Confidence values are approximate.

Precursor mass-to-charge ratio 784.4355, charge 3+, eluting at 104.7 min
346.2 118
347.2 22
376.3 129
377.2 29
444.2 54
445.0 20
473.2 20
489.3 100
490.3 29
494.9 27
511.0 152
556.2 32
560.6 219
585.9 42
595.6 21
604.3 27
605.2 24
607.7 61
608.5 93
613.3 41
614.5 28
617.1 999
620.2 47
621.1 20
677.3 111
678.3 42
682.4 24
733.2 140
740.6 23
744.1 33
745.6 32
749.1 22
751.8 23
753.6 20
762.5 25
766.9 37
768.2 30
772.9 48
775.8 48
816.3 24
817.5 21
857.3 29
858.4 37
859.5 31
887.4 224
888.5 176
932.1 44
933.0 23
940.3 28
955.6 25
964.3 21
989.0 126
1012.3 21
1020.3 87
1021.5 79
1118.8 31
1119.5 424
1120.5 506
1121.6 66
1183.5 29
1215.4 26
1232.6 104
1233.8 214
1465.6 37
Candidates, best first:
1) [+229.1629]-TSWPDFGVPFTPIGMLK[+229.1629] (99%)
PTMs: a TMT 6/10/11-plex tag on the N-terminus and a TMT 6/10/11-plex tag on K17 | Calculated monoisotopic mass: 2350.2801 Da | Mass error: +1.9 ppm | Explained intensity: 59% | Bond coverage: 10 of 16 | Observed mass: 2350.285 Da | Termini: one end was not made by the enzyme | Order not shown by the fragments: T1-W3, P4-D5, F6-G7, P9-F10, P12-I13
Interpreted peaks: y1 (376.3) | y1 isotope (377.2) | y6 2+ (444.2) | y2 (489.3) | y2 isotope (490.3) | b7 2+ (511.0) | b8 2+ (560.6) | b3 (604.3) | b9 2+ or y9-NH3 2+ (608.5) | y9 2+ (617.1) | y3 (620.2) | y3 isotope (621.1) | y4 (677.3) | y4 isotope (678.3) | b10 2+ (682.4) | b11 2+ (733.2) | b5 (816.3) | y6 (887.4) | b16 2+ (989.0) | b7 (1020.3) | b8 (1119.5) | y9 (1232.6)

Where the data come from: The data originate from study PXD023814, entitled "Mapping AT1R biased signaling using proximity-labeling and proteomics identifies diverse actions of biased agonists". The sample under study is from Homo sapiens. Sample conditions: material: cells (streptavidin-enriched proximity-labeled proteins); genotype: doxycycline-inducible AT1R-APEX overexpression; extract: biotin-streptavidin enrichment; method: TMT multiplexed labeling, Orbitrap. Enzymatic digestion was performed using trypsin. Fragmentation: CID. Low-resolution MS/MS; allow 0.5 m/z on fragment masses.